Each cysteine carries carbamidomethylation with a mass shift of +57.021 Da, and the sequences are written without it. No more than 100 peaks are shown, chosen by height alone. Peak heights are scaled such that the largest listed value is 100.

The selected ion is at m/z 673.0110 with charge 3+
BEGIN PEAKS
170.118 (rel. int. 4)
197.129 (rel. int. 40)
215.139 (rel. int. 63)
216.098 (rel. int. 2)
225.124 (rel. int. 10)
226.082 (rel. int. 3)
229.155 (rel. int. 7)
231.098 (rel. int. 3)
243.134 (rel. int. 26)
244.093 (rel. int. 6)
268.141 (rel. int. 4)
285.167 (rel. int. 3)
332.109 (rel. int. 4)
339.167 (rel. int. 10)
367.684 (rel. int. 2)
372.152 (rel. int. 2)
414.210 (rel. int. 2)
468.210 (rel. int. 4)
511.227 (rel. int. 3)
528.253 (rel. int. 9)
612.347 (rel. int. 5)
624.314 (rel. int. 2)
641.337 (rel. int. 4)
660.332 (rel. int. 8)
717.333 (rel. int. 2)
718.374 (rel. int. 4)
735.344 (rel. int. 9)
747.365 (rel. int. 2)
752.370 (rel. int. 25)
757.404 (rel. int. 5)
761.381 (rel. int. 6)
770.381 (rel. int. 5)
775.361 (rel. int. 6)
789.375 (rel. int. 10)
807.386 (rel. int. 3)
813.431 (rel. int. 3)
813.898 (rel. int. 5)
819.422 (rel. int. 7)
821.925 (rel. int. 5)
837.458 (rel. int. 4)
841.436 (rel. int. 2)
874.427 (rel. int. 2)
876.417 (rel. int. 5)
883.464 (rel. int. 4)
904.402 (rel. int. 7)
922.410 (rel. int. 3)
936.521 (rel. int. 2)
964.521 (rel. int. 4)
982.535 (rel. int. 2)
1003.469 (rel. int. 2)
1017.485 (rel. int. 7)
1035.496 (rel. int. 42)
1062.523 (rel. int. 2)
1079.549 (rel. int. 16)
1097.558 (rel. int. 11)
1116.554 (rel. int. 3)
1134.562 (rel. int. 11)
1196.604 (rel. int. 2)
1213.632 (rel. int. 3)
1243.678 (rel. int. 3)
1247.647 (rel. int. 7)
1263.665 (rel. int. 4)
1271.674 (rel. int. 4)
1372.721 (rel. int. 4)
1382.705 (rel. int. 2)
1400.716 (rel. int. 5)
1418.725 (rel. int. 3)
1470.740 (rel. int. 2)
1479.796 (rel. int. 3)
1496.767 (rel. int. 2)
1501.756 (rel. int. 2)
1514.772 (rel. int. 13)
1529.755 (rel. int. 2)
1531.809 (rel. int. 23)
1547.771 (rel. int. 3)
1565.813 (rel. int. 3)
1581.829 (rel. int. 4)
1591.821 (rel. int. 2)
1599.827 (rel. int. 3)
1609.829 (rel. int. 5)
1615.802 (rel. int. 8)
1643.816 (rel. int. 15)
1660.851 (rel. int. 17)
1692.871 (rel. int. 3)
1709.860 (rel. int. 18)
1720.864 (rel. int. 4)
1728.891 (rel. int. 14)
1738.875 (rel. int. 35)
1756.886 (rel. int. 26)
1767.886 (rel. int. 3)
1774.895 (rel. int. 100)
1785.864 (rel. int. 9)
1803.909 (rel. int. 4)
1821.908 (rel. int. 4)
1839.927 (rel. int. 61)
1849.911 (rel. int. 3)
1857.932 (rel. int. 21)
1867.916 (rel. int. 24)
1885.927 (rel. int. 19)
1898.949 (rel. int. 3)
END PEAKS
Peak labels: [(718.37, "y6"), (819.42, "y7 +T"), (1035.50, "y9 +DT"), (1134.56, "y10 +V"), (1247.65, "y11 +L"), (1531.81, "y13 +QR"), (1660.85, "y14 +E"), (1774.90, "y15 +N"), (243.13, "b2 +EI"), (770.38, "b6"), (883.46, "b7 +L"), (982.54, "b8 +V"), (1097.56, "b9 +D"), (1756.89, "b15"), (1885.93, "b16 +E"), (1017.49, "y9-H2O"), (1116.55, "y10-H2O"), (1514.77, "y13-NH3"), (757.40, "y13-H2O^2+"), (1643.82, "y14-NH3"), (821.93, "y14-H2O^2+"), (225.12, "b2-H2O"), (339.17, "b3-H2O"), (468.21, "b4-H2O"), (752.37, "b6-H2O"), (964.52, "b8-H2O"), (1079.55, "b9-H2O"), (1609.83, "b14-H2O"), (1738.88, "b15-H2O"), (1867.92, "b16-H2O"), (215.14, "a2"), (1728.89, "a15"), (1857.93, "a16"), (216.10, "NE-CO internal"), (226.08, "NE-H2O internal"), (231.10, "TE internal"), (244.09, "NE internal"), (285.17, "QR internal"), (372.15, "NEQ internal"), (414.21, "EQR internal"), (528.25, "NEQR internal")]
ID: EINEQRLVDTTRATEEL, secure, 99%
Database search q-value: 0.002; Organism: Caenorhabditis elegans; Observed mass: 2016.011 Da; Residues whose order the peaks leave open: E1-I2, Q5-R6, R12-E15

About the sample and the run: Sample species: Caenorhabditis elegans. Sample details: strain: syp-4::ha(ie29); gfp::cosa-1(meIs8); genotype: HA-tagged SYP-4, GFP-tagged COSA-1; material: meiotic nuclei from germline; time: young adult (48 hours after L1); medium: peptone-enriched nematode growth medium with E. coli OP50; treatment: bait: anti-HA antibody (SYP-4::HA); extract: anti-HA immunoprecipitation, in-gel digestion. Peptides were produced with chymotrypsin as the protease.